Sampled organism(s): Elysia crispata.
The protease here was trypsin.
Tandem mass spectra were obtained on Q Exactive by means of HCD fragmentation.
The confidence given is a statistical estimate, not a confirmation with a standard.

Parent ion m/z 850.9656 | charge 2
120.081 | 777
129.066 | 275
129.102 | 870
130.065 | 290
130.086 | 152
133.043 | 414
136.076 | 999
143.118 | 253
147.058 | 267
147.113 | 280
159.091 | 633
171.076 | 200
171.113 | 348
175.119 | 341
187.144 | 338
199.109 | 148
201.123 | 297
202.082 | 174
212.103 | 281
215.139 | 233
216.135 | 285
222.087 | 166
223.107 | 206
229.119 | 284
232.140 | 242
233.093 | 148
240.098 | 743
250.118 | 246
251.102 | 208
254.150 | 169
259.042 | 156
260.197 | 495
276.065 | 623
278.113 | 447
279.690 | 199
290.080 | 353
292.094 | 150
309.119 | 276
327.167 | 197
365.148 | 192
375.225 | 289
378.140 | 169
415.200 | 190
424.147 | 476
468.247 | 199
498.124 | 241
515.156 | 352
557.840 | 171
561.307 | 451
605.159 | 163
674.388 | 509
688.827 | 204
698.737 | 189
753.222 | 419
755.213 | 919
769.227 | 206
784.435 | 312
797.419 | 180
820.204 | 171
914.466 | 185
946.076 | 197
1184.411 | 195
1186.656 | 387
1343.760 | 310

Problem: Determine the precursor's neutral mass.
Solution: By the relation M = (m/z − 1.00728) × 2, M is 1699.917 Da.

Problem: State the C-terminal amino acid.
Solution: K (lysine).

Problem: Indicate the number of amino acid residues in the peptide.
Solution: 16 residues in total.

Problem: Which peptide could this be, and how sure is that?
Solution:
#1 VATSGVDGNLILWDLK [99%]

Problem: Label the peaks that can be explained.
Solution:
y1-H2O+: 129.102
y1-NH3+: 130.086
a2+: 143.118
y1+: 147.113
immonium W: 159.091
b2+: 171.113
b3-H2O+: 254.150
y2+: 260.197
y3+: 375.225
int LWD: 415.200
y4+: 561.307
y5+: 674.388
b10+: 914.466
y10+: 1186.656

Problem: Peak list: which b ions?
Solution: b2 and b10.